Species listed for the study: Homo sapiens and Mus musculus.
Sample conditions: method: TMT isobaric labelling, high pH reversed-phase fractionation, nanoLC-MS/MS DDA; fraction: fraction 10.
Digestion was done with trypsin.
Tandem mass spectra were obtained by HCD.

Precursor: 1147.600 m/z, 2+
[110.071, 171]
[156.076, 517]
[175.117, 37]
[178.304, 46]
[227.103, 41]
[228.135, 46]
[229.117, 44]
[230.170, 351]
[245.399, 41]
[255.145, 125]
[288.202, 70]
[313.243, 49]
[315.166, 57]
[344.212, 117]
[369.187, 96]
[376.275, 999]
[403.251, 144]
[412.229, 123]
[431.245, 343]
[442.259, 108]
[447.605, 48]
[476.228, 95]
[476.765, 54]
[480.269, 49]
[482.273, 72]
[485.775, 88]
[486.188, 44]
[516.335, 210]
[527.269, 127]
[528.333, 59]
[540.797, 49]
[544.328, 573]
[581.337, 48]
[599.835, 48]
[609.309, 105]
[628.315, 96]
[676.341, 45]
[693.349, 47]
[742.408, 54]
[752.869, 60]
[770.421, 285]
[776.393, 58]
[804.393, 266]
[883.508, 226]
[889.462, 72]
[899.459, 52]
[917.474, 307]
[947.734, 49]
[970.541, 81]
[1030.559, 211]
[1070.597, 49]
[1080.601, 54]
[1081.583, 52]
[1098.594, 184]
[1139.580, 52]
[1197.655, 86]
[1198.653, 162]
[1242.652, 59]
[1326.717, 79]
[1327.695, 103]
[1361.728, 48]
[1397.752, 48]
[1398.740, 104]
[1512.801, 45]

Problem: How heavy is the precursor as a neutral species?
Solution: Mass (neutral) 2293.185 Da, computed as (m/z − 1.00728) × 2.

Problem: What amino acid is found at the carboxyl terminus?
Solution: That is histidine (H).

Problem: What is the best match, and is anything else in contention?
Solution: (+229.16)-NSLPELSQVEANSTLLNVH
ID confidence: 0.90

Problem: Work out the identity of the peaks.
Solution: [(156.076, "y1 +H"), (255.145, "y2 +V"), (369.187, "y3 +N"), (482.273, "y4 +L"), (344.212, "b1 +(+229.16)-N"), (431.245, "b2 +S"), (544.328, "b3 +L"), (770.421, "b5 +PE"), (883.508, "b6 +L"), (970.541, "b7 +S"), (1098.594, "b8 +Q"), (1197.655, "b9 +V"), (1326.717, "b10 +E"), (1397.752, "b11 +A"), (1080.601, "b8-H2O"), (1081.583, "b8-NH3"), (403.251, "a2"), (516.335, "a3"), (1070.597, "a8"), (227.103, "internal PE"), (228.135, "internal QV"), (229.117, "internal VE"), (315.166, "internal SQV"), (110.071, "H immonium"), (230.170, "cleaved tag")]